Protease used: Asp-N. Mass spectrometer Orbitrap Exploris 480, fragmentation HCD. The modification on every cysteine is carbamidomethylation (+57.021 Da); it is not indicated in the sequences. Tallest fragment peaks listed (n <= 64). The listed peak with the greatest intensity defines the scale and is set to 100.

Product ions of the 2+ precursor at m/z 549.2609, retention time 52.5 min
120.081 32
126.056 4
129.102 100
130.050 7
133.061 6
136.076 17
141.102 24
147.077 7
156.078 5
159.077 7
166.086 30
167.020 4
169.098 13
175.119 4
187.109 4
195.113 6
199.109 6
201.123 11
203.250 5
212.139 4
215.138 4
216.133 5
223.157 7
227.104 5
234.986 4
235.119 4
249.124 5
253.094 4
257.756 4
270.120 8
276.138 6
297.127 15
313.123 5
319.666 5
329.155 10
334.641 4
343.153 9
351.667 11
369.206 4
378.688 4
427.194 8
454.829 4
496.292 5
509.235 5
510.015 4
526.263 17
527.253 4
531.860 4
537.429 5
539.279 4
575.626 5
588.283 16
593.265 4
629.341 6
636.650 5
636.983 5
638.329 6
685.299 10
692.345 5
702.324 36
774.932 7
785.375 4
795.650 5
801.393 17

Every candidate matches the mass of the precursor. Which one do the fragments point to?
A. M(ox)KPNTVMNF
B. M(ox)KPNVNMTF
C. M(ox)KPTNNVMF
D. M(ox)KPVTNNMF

C; M(ox)KPTNNVMF.

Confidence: 99%
Explained peaks:
m/z 702.324: b6
m/z 120.081: F immonium
m/z 166.086: y1
m/z 526.263: PTNNV internal
m/z 801.393: b7
m/z 588.283: b5
m/z 297.127: y2
m/z 351.667: b6 2+
m/z 685.299: b6-NH3
m/z 343.153: b6-NH3 2+
m/z 427.194: PTNN internal
m/z 276.138: b2
m/z 638.329: b6-CH4SO
m/z 212.139: b2-CH4SO